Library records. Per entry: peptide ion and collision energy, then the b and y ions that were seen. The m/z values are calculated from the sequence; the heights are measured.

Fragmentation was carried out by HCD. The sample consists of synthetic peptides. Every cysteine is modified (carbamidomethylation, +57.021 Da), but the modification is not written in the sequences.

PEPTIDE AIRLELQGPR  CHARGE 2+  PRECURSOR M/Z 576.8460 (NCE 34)
175.119	90 "y1+"
185.128	32 "b2+"
272.172	18 "y2+"
329.193	18 "y3+"
341.230	29 "b3+"
457.252	18 "y4+"
484.785	23 "y8++"
541.327	12 "y9++"
570.336	59 "y5+"
583.356	52 "b5+"
696.440	29 "b6+"
699.378	59 "y6+"
812.462	100 "y7+"
824.499	74 "b7+"
881.520	47 "b8+"
978.573	17 "b9+"

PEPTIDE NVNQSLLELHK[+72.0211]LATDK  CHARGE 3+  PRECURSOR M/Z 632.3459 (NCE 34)
147.113	59 "y1+"
214.119	100 "b2+"
262.140	8 "y2+"
434.225	3 "y4+"
547.309	9 "y5+"
620.351	4 "y10++"
747.425	6 "y6+"
884.484	7 "y7+"
997.568	4 "y8+"
1126.610	5 "y9+"
1239.694	5 "y10+"
1439.810	4 "y12+"

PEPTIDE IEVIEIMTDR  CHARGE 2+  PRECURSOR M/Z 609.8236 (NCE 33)
175.119	19 "y1+"
243.134	100 "b2+"
290.146	2 "y2+"
342.202	34 "b3+"
391.194	7 "y3+"
439.226	2 "y7++"
455.286	3 "b4+"
522.234	22 "y4+"
584.329	3 "b5+"
635.318	36 "y5+"
764.361	72 "y6+"
877.445	69 "y7+"
976.513	75 "y8+"
1105.556	21 "y9+"

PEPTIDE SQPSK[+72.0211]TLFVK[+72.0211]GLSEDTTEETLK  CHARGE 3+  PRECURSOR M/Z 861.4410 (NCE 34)
147.113	17 "y1+"
216.098	48 "b2+"
260.197	10 "y2+"
313.151	2 "b3+"
361.245	23 "y3+"
400.183	2 "b4+"
481.253	1 "b8++"
490.287	26 "y4+"
600.299	6 "b5+"
619.330	15 "y5+"
633.309	2 "y11++"
701.346	8 "b6+"
720.377	20 "y6+"
761.878	6 "y13++"
814.430	15 "b7+"
821.425	33 "y7+"
936.452	48 "y8+"
961.499	16 "b8+"
1060.567	15 "b9+"
1065.495	43 "y9+"
1152.527	100 "y10+"
1265.611	18 "y11+"
1317.705	4 "b11+"
1322.632	72 "y12+"
1522.748	17 "y13+"
1621.817	7 "y14+"
1768.885	3 "y15+"

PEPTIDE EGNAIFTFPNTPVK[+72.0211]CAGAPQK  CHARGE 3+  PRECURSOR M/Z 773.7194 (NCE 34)
147.113	25 "y1+"
187.071	6 "b2+"
275.171	7 "y2+"
301.114	28 "b3+"
372.151	35 "b4+"
372.224	100 "y3+"
443.261	13 "y4+"
485.235	11 "b5+"
500.283	43 "y5+"
515.771	11 "y9++"
571.320	22 "y6+"
632.304	5 "b6+"
733.352	5 "b7+"
794.904	6 "b14++"
880.420	5 "b8+"
974.503	15 "y17++"
1022.993	7 "b19++"
1091.516	41 "b10+"

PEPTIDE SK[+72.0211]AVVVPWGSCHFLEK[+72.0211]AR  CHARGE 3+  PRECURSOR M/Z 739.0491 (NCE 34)
175.119	28 "y1+"
246.156	7 "y2+"
288.155	81 "b2+"
288.161	81 "y4++"
359.193	100 "b3+"
446.272	14 "y3+"
458.261	26 "b4+"
486.767	3 "y7++"
557.329	3 "b5+"
575.315	13 "y4+"
688.399	17 "y5+"
972.526	24 "y7+"
1276.610	14 "y10+"

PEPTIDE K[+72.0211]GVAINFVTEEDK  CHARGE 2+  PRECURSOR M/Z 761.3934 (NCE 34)
147.113	6 "y1+"
258.145	53 "b2+"
262.140	11 "y2+"
357.213	100 "b3+"
391.182	9 "y3+"
428.250	24 "b4+"
520.225	11 "y4+"
541.334	2 "b5+"
621.273	45 "y5+"
655.377	2 "b6+"
720.341	20 "y6+"
802.446	3 "b7+"
867.409	21 "y7+"
981.452	47 "y8+"
1094.536	31 "y9+"
1165.573	56 "y10+"
1264.642	12 "y11+"
1321.663	17 "y12+"

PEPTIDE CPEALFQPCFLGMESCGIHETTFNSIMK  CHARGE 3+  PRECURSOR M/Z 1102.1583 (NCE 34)
147.113	29 "y1+"
258.091	26 "b2+"
387.133	81 "b3+"
458.170	100 "b4+"
571.254	52 "b5+"
592.312	5 "y5+"
718.323	19 "b6+"
846.381	17 "b7+"
1070.519	6 "y9+"
1103.465	79 "b9+"

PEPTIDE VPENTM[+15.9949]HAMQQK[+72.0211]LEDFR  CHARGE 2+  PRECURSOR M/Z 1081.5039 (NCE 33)
175.119	45 "y1+"
197.128	9 "b2+"
322.187	100 "y2+"
437.214	21 "y3+"
566.257	8 "y4+"
679.341	10 "y5+"
737.859	19 "y11++"
879.457	9 "y6+"
918.922	7 "y14++"
1007.516	17 "y7+"
1031.970	25 "y16++"
1135.574	17 "y8+"
1266.615	40 "y9+"
1337.652	65 "y10+"
1474.711	42 "y11+"

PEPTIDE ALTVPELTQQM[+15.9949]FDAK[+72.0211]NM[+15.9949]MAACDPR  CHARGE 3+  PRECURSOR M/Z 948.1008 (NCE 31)
175.119	11 "y1+"
185.128	14 "b2+"
272.172	100 "y2+"
286.176	24 "b3+"
385.245	2 "b4+"
482.297	1 "b5+"
676.791	1 "y11++"
724.424	1 "b7+"
881.440	1 "b15++"
938.461	1 "b16++"
1077.499	1 "b18++"
1081.589	1 "b10+"
1113.018	1 "b19++"
1148.536	1 "b20++"
1181.003	1 "y19++"
1228.624	2 "b11+"
1286.065	1 "b22++"
1352.576	1 "y11+"
1375.693	1 "b12+"
1490.720	1 "b13+"